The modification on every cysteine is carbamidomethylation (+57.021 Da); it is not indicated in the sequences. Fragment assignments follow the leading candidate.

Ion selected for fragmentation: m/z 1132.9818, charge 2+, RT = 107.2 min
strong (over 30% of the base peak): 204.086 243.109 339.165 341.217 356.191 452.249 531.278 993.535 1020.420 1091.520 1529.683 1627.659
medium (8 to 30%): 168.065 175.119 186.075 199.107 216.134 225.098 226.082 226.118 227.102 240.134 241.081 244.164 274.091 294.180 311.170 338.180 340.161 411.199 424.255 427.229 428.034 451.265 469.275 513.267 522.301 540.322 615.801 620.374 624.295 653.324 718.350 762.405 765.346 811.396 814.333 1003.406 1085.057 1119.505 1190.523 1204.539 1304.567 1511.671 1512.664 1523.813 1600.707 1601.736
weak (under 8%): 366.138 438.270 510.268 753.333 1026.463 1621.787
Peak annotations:
* 356.191 = b3
* 339.165 = b3-NH3
* 243.109 = b2
* 341.217 = int. NLL
* 1627.659 = y14-H3PO4
* 452.249 = b4-NH3
* 294.180 = y2
* 338.180 = b3-H2O
* 469.275 = b4
* 624.295 = y5
* 522.301 = b5-H2O
* 451.265 = b4-H2O
* 226.082 = b2-NH3
* 814.333 = y14-H3PO4 2+
* 225.098 = b2-H2O
* 411.199 = int. APQN
* 340.161 = int. PQN
* 1003.406 = y17-NH3 2+
* 510.268 = int. PQNAV
* 753.333 = y6
Putative peptide: QNLLAPQNAVS[+79.9663]S[+79.9663]EETNDFK
Match confidence: high, 90%
Elemental formula: C89H143N25O40P2 | Theoretical neutral mass: 2263.9399 Da | Error: +4.0 ppm | Explained intensity: 38% | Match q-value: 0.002 | Observed mass: 2263.949 Da | Order not fixed by the main ion series: Q1-N2, A5-E13, T15-D17, F18-K19

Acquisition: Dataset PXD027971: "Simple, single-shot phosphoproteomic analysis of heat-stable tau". The study's record names Macaca mulatta and Rattus norvegicus. The sample: material: dorsolateral prefrontal cortex; time: 28.6 years of age; age group: aged; extract: heat-stable fraction, TiO2 phosphopeptide enrichment. Digestion enzyme: trypsin. For these measurements the instrument was Q Exactive.